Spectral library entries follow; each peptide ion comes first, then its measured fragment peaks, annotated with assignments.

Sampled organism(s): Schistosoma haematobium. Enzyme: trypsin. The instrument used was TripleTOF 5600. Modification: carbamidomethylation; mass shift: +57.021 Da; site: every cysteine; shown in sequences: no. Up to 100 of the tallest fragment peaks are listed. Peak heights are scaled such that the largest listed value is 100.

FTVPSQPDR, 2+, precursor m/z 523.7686
{120.083, 11} (imm F)
{175.121, 13} (y1)
{176.111, 10}
{186.093, 4}
{221.132, 6} (a2)
{231.117, 36} (b2-H2O)
{249.124, 15} (b2)
{285.163, 4}
{295.145, 6}
{313.148, 4}
{327.178, 4}
{330.184, 24} (b3-H2O)
{350.174, 18} (y6++)
{370.180, 13}
{387.200, 13} (y3)
{394.217, 3}
{399.709, 5} (y7++)
{498.237, 4} (y4-NH3)
{507.251, 3}
{515.263, 5} (y4)
{543.240, 2}
{550.239, 2}
{565.221, 2}
{601.326, 2}
{602.292, 9} (y5)
{652.238, 2}
{682.324, 3} (y6-NH3)
{699.336, 100} (y6)
{699.359, 20}
{699.380, 10}
{798.415, 19} (y7)
{899.456, 5} (y8)
{1045.538, 8}
Posterior probability: 99%